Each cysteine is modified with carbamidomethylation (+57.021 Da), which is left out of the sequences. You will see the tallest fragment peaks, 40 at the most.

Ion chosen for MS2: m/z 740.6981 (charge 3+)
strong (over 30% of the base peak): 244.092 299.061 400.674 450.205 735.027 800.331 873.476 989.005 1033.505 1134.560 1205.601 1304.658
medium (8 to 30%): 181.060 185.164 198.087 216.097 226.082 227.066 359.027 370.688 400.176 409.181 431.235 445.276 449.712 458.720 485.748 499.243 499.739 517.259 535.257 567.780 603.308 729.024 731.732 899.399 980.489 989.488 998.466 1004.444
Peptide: QDPTHTHVVATCGK[GG]ENALK
P(correct): 0.75
Other candidates: QDPTHTHVVATCGKENALK[GG], probability 0.10
Protein: WD repeat-containing protein 74 (Wdr74, Q8VCG3)
Residues: 138-156
Precursor neutral mass: 2219.072 Da
Matched peaks, taking the likeliest candidate:
216.10,a2
226.08,b2-H2O
227.07,b2-NH3
244.09,b2
400.18,b7-H2O++
400.67,b7-NH3++
409.18,b7++
445.28,y4
449.71,b8-H2O++
450.21,b8-NH3++
458.72,b8++
499.24,b9-H2O++
499.74,b9-NH3++
517.26,y8++
535.26,b10-NH3++
567.78,y9++
603.31,y10++
735.03,precursor-NH3+++
800.33,b7-NH3
873.48,y7
899.40,b8-NH3
980.49,y17-NH3++
989.01,y17++
998.47,b9-NH3
1033.51,y8
1134.56,y9
1205.60,y10
1304.66,y11

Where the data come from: The sample was obtained from Mus musculus. Sample conditions: material: macrophages; treatment: vehicle (PBS); extract: K-ε-GG ubiquitin remnant peptide enrichment. Protein cleavage by trypsin. MS/MS on Q Exactive, fragmentation by HCD.